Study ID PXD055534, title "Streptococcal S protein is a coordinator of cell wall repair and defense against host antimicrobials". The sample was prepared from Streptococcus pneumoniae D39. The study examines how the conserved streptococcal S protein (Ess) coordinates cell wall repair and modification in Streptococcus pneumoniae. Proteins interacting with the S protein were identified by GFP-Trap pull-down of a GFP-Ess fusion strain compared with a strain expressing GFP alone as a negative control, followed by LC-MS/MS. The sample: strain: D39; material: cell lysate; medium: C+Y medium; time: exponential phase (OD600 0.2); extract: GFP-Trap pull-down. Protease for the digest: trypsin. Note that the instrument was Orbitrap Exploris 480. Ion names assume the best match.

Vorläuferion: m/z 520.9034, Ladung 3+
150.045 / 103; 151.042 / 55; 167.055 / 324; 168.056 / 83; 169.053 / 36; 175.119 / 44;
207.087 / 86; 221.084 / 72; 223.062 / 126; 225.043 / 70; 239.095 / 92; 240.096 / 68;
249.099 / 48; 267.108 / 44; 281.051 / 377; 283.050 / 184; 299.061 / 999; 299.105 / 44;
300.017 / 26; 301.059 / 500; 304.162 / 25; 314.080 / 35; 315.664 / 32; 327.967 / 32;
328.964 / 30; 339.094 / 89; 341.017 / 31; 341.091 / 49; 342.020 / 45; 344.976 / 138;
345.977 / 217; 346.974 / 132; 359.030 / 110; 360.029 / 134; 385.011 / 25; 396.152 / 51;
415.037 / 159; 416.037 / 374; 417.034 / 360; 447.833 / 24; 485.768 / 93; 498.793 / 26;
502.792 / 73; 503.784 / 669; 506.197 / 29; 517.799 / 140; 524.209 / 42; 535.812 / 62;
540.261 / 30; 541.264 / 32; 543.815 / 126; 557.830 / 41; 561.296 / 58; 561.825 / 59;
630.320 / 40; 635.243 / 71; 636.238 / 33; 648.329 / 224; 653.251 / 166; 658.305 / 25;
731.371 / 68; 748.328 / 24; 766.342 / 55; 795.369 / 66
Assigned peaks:
- y1+, 175.119
- b2-H2O+, 249.099
- b2+, 267.108
- y2+, 304.162
- y6-H2O++, 315.664
- b3+, 396.152
- b4-H2O+, 506.197
- b4+, 524.209
- y5+, 561.296
- y6-H2O+, 630.320
- b5-H2O+, 635.243
- y6+, 648.329
- b5+, 653.251
- y7-CH4SO+, 731.371
- b6-H2O+, 748.328
- b6+, 766.342
- y7+, 795.369
Candidate peptides:
* EHEQEIM[Oxidation]SGTVER	0.90
Modifications: oxidation on M7
Share of listed intensity explained: 14%
Bond coverage: 9 of 12
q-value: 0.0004
Protein match: Transcription termination/antitermination protein NusA (nusA, A0A0H2ZL13)
Neutral mass: 1559.688 Da
Order not shown by the fragments: E1-H2, G9-V11